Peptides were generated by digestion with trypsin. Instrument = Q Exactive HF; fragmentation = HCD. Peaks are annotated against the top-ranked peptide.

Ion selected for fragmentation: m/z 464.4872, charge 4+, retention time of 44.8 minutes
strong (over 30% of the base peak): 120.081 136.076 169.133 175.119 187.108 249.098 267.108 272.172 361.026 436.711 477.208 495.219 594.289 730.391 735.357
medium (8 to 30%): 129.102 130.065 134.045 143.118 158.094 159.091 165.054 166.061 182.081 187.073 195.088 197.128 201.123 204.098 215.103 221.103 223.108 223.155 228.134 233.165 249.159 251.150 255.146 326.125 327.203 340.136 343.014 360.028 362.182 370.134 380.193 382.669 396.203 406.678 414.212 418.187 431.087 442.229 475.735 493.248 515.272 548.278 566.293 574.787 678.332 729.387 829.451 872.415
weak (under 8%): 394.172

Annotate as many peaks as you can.
* 175.12 = y1 +R
* 272.17 = y2 +P
* 515.27 = y4 +GW
* 678.33 = y5 +Y
* 735.36 = y6 +G
* 872.42 = y7 +H
* 436.71 = y7++
* 493.25 = y8++ +L
* 574.79 = y9++ +Y
* 267.11 = b2 +EH
* 380.19 = b3 +I
* 495.22 = b4 +D
* 594.29 = b5 +V
* 158.09 = y1-NH3
* 255.15 = y2-NH3
* 249.10 = b2-H2O
* 362.18 = b3-H2O
* 477.21 = b4-H2O
* 566.29 = a5
* 187.11 = DV-CO internal
* 195.09 = HG internal
* 215.10 = DV internal
* 223.16 = HI-CO internal
* 251.15 = HI internal
* 414.21 = YLH internal
* 136.08 = imm Y
* 159.09 = imm W

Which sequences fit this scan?
* EHIDVIYLHGYGWPR	near certain, 99%

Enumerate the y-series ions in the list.
y1, y2, y4, y5, y6, y7, y8 and y9.